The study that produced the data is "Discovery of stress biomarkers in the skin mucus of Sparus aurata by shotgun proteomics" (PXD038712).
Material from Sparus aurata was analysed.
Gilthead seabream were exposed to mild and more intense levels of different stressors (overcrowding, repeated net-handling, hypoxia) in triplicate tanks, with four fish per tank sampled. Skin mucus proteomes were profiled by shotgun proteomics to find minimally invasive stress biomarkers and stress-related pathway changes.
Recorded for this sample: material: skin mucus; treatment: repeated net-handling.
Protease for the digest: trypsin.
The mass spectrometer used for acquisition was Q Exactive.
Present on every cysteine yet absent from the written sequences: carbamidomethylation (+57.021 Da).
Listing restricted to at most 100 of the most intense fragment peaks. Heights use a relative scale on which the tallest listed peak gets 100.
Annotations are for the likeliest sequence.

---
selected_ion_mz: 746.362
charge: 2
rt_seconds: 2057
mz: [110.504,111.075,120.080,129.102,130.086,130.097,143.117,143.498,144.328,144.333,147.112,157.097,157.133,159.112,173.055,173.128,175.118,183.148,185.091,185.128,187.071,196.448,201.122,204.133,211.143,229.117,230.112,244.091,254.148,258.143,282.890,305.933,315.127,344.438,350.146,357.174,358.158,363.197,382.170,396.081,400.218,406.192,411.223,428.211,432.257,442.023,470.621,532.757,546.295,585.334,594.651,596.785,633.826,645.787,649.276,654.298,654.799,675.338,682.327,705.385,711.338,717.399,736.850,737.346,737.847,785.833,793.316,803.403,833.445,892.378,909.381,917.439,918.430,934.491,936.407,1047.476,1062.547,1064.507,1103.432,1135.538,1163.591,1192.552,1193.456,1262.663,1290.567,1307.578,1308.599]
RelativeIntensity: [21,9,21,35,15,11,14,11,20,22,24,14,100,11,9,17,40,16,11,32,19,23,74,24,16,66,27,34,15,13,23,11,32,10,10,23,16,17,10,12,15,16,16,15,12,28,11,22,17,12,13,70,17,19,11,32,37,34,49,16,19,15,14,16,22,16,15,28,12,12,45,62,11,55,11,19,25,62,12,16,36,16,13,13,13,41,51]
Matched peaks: 147.11 is y1 | 432.26 is y3 | 546.30 is y4 | 675.34 is y5 | 803.40 is y6 | 917.44 is y7 | 1064.51 is y8 | 532.76 is y8^2 | 1135.54 is y9 | 1192.55 is y10 | 596.79 is y10^2 | 1307.58 is y11 | 654.30 is y11^2 | 185.13 is b2 | 357.17 is b4 | 428.21 is b5 | 129.10 is y1-18 | 130.09 is y1-17 | 258.14 is y2-18 | 1047.48 is y8-17 | 1290.57 is y11-17 | 645.79 is y11-17^2 | 157.13 is a2 | 400.22 is a5 | 737.35 is precursor-18^2 | 737.85 is precursor-17^2 | 244.09 is int. DGA | 120.08 is immonium F | 654.80 is y11^2 13C
Best hit: ALDGAFNQENREK 99%
Modifications: none
Share of listed intensity explained: 42%
Cleavages seen: 10 of 12
From protein: Talin 1 (TLN1, A0A671YKR0)
Observed mass: 1490.709 Da
Probable co-eluting peptide: EVVTQTQTLQTSR, 2+, precursor 745.89. Ions: 175.12 is y1 | 229.12 is b2 | 363.20 is y3 | 705.39 is y6 | 833.45 is y7 | 934.49 is y8 | 1062.55 is y9 | 1163.59 is y10 | 1262.66 is y11